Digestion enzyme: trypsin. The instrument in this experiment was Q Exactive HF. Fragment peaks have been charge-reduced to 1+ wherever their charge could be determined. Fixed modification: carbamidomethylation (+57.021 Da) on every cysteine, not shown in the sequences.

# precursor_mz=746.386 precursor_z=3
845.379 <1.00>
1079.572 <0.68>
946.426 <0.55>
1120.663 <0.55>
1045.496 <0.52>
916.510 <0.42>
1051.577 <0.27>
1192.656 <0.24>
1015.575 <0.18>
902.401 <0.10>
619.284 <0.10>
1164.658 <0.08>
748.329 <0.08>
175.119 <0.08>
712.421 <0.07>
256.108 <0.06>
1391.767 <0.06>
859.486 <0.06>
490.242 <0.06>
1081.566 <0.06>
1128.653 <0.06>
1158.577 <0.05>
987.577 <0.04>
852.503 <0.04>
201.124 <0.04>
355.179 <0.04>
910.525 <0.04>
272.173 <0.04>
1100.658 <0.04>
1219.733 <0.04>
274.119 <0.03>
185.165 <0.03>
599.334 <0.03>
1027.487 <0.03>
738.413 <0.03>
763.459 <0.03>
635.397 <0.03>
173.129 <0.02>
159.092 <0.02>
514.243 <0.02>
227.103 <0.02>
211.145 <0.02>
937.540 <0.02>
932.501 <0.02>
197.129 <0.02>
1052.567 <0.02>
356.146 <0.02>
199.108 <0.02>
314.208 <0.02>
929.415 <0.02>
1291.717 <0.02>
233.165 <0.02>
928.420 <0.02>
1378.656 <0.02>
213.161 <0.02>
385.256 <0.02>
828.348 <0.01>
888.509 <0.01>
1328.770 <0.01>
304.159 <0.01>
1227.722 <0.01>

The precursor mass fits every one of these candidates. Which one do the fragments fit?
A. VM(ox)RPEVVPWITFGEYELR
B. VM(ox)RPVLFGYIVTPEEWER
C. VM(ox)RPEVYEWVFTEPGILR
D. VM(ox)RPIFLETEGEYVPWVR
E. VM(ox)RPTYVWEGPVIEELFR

Option B, VM(ox)RPVLFGYIVTPEEWER.

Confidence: 99%
Assigned peaks: {"imm W": 159.09, "VT-CO internal": 173.13, "y1": 175.12, "VL-CO internal": 185.17, "PV internal": 197.13, "TP internal": 199.11, "VT internal": 201.12, "VL internal": 213.16, "PE internal": 227.10, "y2": 304.16, "IVT internal": 314.21, "PEE internal": 356.15, "y3": 490.24, "y8-H2O++": 514.24, "b5": 599.33, "y4": 619.28, "b6": 712.42, "y5": 748.33, "y6-NH3": 828.35, "y6": 845.38, "b7": 859.49, "a8": 888.51, "b8": 916.51, "y7-H2O": 928.42, "y7": 946.43, "b9-CH4SO": 1015.58, "y8-H2O": 1027.49, "y8": 1045.50, "a9": 1051.58, "b9": 1079.57, "b10-CH4SO": 1128.65, "y9": 1158.58, "a10": 1164.66, "b10": 1192.66, "b11-CH4SO": 1227.72, "b11": 1291.72, "b12-CH4SO": 1328.77, "y11": 1378.66}